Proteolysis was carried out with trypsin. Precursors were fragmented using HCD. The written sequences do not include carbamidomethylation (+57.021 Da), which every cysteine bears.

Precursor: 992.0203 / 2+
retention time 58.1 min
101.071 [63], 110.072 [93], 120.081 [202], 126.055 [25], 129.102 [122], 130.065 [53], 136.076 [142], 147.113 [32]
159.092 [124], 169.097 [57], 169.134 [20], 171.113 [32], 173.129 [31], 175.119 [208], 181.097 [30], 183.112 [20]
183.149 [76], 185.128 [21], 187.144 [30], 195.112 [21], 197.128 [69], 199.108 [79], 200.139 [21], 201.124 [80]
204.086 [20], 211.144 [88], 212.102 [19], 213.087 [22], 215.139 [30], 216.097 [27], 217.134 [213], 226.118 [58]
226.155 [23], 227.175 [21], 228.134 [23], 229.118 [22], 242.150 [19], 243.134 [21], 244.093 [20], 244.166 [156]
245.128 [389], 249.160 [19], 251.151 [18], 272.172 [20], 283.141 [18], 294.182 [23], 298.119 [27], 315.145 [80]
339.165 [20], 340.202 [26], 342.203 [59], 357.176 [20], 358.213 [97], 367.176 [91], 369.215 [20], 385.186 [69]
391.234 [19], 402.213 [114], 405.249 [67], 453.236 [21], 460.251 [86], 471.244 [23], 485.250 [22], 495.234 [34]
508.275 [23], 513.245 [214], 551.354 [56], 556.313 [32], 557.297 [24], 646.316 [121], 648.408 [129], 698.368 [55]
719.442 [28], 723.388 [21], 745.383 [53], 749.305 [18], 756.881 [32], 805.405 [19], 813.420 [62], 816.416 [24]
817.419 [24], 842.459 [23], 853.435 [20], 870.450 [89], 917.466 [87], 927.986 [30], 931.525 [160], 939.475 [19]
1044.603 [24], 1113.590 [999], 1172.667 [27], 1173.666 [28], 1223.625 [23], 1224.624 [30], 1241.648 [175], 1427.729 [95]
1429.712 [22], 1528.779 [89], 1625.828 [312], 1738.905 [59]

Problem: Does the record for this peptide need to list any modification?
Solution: None to report.

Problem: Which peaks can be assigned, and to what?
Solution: [(101.071, "Imm-Q"), (120.081, "Imm-F"), (159.092, "Imm-W"), (169.134, "int(PV-CO)"), (171.113, "int(AV)"), (173.129, "int(VT-CO)"), (175.119, "y(1)"), (181.097, "int(PT-H2O)"), (183.112, "int(VT-H2O)"), (183.149, "int(PL-CO)"), (197.128, "int(PV)"), (199.108, "int(PT)"), (201.124, "int(VT)"), (211.144, "int(PL)"), (217.134, "a(2)"), (226.118, "int(QP)"), (228.134, "int(AVG)"), (229.118, "int(LD)"), (244.093, "int(GEG)"), (245.128, "b(2)"), (315.145, "int(WQ)"), (340.202, "b(3)-H2O"), (357.176, "int(AVGE)"), (358.213, "b(3)"), (367.176, "int(PTW-H2O)"), (369.215, "int(PVTA)"), (385.186, "int(PTW)"), (460.251, "y(4)"), (513.245, "int(PTWQ)"), (556.313, "b(5)"), (557.297, "y(11)++"), (646.316, "y(6)"), (723.388, "int(PLPTWQ)"), (745.383, "y(7)"), (813.420, "y(15)++"), (816.416, "y(8)"), (817.419, "y(8) M+1"), (842.459, "a(7)"), (870.450, "b(7)"), (917.466, "y(9)"), (1113.590, "y(11)"), (1224.624, "y(12)-NH3"), (1241.648, "y(12)"), (1427.729, "y(13)"), (1528.779, "y(14)"), (1625.828, "y(15)"), (1738.905, "y(16)")]

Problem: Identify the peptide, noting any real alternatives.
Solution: FPLPTWQPVTAVGEGLDR [very high, 99%]

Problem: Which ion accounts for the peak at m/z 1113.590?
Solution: Ion y(11) is the peak at m/z 1113.590: the last 11 residues (PVTAVGEGLDR), charge 1+.

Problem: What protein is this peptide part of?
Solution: Adenine nucleotide translocase lysine N-methyltransferase (ANTKMT, Q9BQD7, Homo sapiens), residues 176 to 193.

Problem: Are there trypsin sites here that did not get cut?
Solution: None were missed.

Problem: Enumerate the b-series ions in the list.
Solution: b2, b3, b5 and b7.